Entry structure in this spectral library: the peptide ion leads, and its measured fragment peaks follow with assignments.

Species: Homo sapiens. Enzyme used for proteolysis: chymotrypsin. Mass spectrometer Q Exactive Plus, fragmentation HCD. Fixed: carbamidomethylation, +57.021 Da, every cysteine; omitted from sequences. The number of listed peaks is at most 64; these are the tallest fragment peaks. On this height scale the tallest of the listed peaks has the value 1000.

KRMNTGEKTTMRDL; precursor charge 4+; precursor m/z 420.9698
102.055 [64] [immonium E]
104.053 [129] [immonium M]
110.072 [421]
120.081 [111]
129.102 [1000]
132.102 [72] [y1]
136.076 [100]
146.063 [62]
156.077 [177]
173.129 [91]
210.025 [305]
240.134 [102]
243.136 [65]
253.128 [75]
257.133 [54] [b4-NH3 2+]
268.177 [117] [b2-NH3]
275.124 [113]
284.135 [51]
284.654 [56]
352.864 [58]
362.479 [58]
363.856 [206]
368.484 [63]
371.539 [196]
372.727 [58]
383.938 [72]
384.186 [67]
388.692 [82]
391.534 [57]
392.702 [69]
403.234 [95] [y3]
412.211 [77]
412.459 [69]
414.896 [119]
416.230 [137]
416.477 [80]
416.714 [135] [parent-NH3 4+]
416.964 [64] [parent-NH3 4+ iso1]
445.216 [68]
452.162 [58]
459.743 [60]
466.162 [52]
473.262 [95]
476.751 [74]
480.258 [157]
494.674 [51]
507.680 [157]
509.283 [146]
510.744 [54]
513.260 [102] [b4-NH3]
515.260 [63] [b9-NH3 2+]
518.260 [61] [y13 3+]
525.769 [90] [y9 2+]
528.789 [87]
534.271 [288] [y4]
536.771 [73]
545.277 [122]
563.277 [108]
566.303 [376]
607.810 [173]
635.319 [357] [y5]
736.365 [172] [y6]
800.378 [97] [b7-NH3]
817.393 [87] [b7]
Confidence in the match: confident

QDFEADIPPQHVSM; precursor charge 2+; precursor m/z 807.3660
101.071 [92] [a1]
102.055 [53] [immonium E]
110.071 [103] [immonium H]
120.081 [232] [immonium F]
129.102 [254]
136.075 [88]
159.091 [74]
167.080 [51]
182.081 [62]
185.092 [78]
201.123 [61]
210.025 [203]
226.081 [57] [b2-H2O]
228.134 [67]
229.093 [71]
237.136 [54] [internal HV]
240.134 [48]
244.092 [175] [b2]
263.138 [81]
277.117 [118] [internal FE]
280.164 [85]
285.039 [52]
292.130 [60]
295.165 [87]
298.175 [50]
323.171 [57] [internal PPQ]
342.176 [85]
348.155 [57] [internal FEA]
374.134 [101] [b3-NH3]
391.160 [87] [b3]
413.214 [89]
414.217 [93]
460.230 [91] [internal PPQH]
462.165 [52]
463.181 [45] [internal DFEA]
473.217 [84] [y4]
479.249 [146]
503.175 [118] [b4-NH3]
531.299 [46]
553.785 [47]
554.289 [49]
559.301 [138] [internal PPQHV]
567.790 [73]
568.287 [76]
574.215 [49] [b5-NH3]
575.133 [61]
630.783 [45] [b11-H2O 2+]
646.328 [48] [internal PPQHVS]
651.323 [50]
685.809 [58]
688.250 [95] [b6-H2O]
698.329 [88] [y6]
706.265 [93] [b6]
795.380 [1000] [y7]
797.916 [64]
801.331 [60] [b7-H2O]
895.443 [60]
908.466 [71] [y8]
948.491 [56]
1023.488 [56] [y9]
1094.527 [57] [y10]
1106.570 [111]
1134.566 [218]
1238.572 [50]
Confidence in the match: confident

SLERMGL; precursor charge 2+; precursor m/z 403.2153
102.055 [18] [immonium E]
104.053 [42] [immonium M]
120.080 [18]
128.107 [31]
129.102 [58]
132.102 [61] [y1]
136.075 [15]
143.118 [36]
146.059 [10]
155.117 [12]
159.091 [57]
171.149 [696]
173.128 [999] [a2]
175.090 [24]
176.019 [11]
188.070 [418]
189.123 [40] [y2]
192.051 [11]
199.144 [315]
199.163 [12]
201.123 [112] [b2]
205.077 [16]
205.097 [396]
224.022 [13]
242.186 [16]
260.196 [28]
269.122 [30]
271.156 [11]
286.151 [26] [internal ER]
301.114 [22]
304.165 [97]
320.163 [17] [y3]
341.217 [13]
359.700 [19] [y6 2+]
459.237 [18] [y4-NH3]
474.212 [18] [internal ERMG]
476.264 [141] [y4]
486.267 [40] [b4]
492.223 [49]
587.296 [84] [y5-H2O]
588.288 [20]
589.308 [17] [a5]
605.306 [1000] [y5]
617.308 [17] [b5]
646.333 [11] [a6]
673.386 [15]
674.322 [35] [b6]
718.389 [70] [y6]
Confidence in the match: confident

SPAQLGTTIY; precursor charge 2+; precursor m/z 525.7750
101.071 [60] [immonium Q]
102.055 [36]
104.053 [92]
110.071 [74]
119.050 [59]
120.081 [331]
123.044 [60]
129.102 [196]
132.102 [44]
136.075 [564] [immonium Y]
147.044 [45]
150.058 [41]
165.054 [523]
166.054 [56]
166.086 [328]
169.096 [32]
169.133 [547]
173.128 [48]
182.081 [816] [y1]
185.092 [57] [b2]
187.144 [51]
188.070 [39]
197.128 [39]
199.180 [86]
200.102 [54]
201.122 [48]
210.025 [36]
217.136 [1000]
219.080 [42]
226.119 [35]
228.134 [49] [a3]
229.119 [49]
229.155 [57]
235.107 [73]
245.131 [220]
246.075 [54]
247.074 [218]
256.129 [33] [b3]
263.102 [84]
281.112 [407]
295.165 [60] [y2]
297.155 [137] [internal PAQ]
313.187 [39] [internal AQL]
329.217 [44]
360.157 [134]
360.686 [62]
384.187 [139] [b4]
405.688 [49]
410.239 [46] [internal PAQL]
412.152 [77]
469.276 [37] [a5]
479.257 [36] [b5-H2O]
497.267 [129] [b5]
536.284 [43] [b6-H2O]
550.295 [35]
554.291 [58] [b6]
625.304 [33]
637.329 [72] [b7-H2O]
694.348 [42]
703.336 [37]
720.366 [170]
738.378 [198] [b8-H2O]
756.390 [57] [b8]
821.377 [51]
Confidence in the match: confident